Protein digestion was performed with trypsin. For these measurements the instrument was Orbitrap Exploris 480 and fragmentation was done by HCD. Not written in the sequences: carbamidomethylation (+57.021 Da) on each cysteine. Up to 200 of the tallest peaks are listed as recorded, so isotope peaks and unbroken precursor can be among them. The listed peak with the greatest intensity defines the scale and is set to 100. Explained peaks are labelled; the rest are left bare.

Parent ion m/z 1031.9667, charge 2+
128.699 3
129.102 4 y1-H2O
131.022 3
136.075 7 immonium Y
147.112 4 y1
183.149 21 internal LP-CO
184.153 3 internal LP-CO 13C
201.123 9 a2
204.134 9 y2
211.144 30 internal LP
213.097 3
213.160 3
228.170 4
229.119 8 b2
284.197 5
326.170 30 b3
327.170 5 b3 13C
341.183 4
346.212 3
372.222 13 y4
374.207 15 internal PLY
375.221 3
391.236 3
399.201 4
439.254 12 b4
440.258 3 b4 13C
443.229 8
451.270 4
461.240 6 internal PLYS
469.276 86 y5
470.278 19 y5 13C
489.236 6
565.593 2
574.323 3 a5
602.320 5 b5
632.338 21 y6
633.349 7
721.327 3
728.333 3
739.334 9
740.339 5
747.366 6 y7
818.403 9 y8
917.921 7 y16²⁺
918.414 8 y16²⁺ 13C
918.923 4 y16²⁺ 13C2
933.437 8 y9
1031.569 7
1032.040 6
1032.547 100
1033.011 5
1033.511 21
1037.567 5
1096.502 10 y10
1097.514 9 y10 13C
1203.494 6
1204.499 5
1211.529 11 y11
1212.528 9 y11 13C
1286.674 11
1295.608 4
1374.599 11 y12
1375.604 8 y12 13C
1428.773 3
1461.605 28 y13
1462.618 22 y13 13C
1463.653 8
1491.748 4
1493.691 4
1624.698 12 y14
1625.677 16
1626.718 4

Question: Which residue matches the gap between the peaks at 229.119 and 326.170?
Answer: The gap is 97.051, which matches proline (P), residue mass 97.053.

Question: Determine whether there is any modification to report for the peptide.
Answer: No, none to report.

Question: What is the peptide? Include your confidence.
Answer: DLPLYSYDYDADYPPAGK (99%)